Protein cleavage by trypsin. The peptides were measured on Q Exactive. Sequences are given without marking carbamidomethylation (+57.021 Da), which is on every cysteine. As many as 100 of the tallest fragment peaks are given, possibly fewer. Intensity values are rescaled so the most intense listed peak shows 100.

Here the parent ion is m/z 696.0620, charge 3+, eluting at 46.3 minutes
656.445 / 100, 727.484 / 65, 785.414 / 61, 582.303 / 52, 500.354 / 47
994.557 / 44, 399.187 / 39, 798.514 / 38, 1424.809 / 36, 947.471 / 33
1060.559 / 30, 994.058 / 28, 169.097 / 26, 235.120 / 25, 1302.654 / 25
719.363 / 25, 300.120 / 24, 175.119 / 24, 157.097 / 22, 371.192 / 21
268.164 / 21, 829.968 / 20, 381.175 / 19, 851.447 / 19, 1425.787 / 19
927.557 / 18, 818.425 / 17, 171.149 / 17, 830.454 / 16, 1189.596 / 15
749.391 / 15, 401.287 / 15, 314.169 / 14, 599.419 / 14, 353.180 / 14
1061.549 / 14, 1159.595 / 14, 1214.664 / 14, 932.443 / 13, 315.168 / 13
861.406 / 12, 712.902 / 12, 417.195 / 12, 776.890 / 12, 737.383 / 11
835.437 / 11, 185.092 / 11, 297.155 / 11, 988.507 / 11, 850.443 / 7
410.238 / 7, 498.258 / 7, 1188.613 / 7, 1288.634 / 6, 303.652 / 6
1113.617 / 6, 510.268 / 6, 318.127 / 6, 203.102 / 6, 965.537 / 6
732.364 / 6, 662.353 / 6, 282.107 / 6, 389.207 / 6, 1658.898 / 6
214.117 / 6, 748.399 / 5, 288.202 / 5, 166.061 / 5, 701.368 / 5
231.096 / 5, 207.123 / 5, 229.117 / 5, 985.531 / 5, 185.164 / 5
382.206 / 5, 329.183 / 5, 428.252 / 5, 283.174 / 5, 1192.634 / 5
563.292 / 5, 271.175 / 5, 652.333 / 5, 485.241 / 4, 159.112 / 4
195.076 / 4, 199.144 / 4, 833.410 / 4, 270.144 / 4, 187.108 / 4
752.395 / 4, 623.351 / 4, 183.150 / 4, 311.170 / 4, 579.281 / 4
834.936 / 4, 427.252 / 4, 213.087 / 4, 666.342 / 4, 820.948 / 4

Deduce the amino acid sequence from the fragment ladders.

Precursor m/z 696.0620 at 3+ works out to 2085.164 Da neutral mass.

y ions in order from the C-terminus, measured from water plus a proton (19.018):
y1 175.119: +156.101 = R
y2 288.202: +113.083 = L/I
y3 401.287: +113.085 = L/I
y4 500.354: +99.067 = V
y5 599.419: +99.065 = V
y6 656.445: +57.026 = G
y7 727.484: +71.039 = A
y8 798.514: +71.030 = A
y9 927.557: +129.043 = E
y? 1113.617: +186.060 = a gap that may be W, or A + D, or E + G (this step gives no order)
y? 1214.664: +101.047 = T
y? 1424.809: +210.145 = a gap that may be L/I + P (this step gives no order)
From the last y ion up to MH+: 661.36 = residues not identified by this step

b-ion series, N-terminus onward, starting at 1.007 (a proton):
b? 157.097: +156.090 = a gap that may be R, or G + V (this step gives no order)
b? 214.117: +57.020 = G
b? 315.168: +101.051 = T
b? 428.252: +113.084 = L/I
b? 662.353: +234.101 = a gap that may be A + Y, or F + S, or H + P (this step gives no order)
b? 1159.595: +497.242 = residues not identified by this step
b? 1288.634: +129.039 = E

Partial sequence: {156.090}GTL{234.101}{210.145}T{186.060}EAAGVVLLR. Read L as L or I.

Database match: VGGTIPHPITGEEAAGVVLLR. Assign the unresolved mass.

- VG: calculated 156.090, observed 156.090
- PH: calculated 234.112, observed 234.101
- PI: calculated 210.137, observed 210.145
- GE: calculated 186.064, observed 186.060
The whole peptide comes to 2085.158 Da, against 2085.164 measured.

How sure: 99%
Peak annotations: 175.119 y1; 288.202 y2; 401.287 y3; 500.354 y4; 599.419 y5; 656.445 y6; 727.484 y7; 798.514 y8; 927.557 y9; 1113.617 y11; 1214.664 y12; 1424.809 y14; 712.902 y14^2+; 1658.898 y16; 829.968 y16^2+; 965.537 y19^2+; 994.058 y20^2+; 157.097 b2; 214.117 b3; 315.168 b4; 428.252 b5; 662.353 b7; 1159.595 b12; 1288.634 b13; 271.175 y2-17; 820.948 y16-18^2+; 985.531 y20-17^2+; 297.155 b4-18; 410.238 b5-18; 329.183 int GGTI; 498.258 int PITGE; 994.557 y20^2+ 13C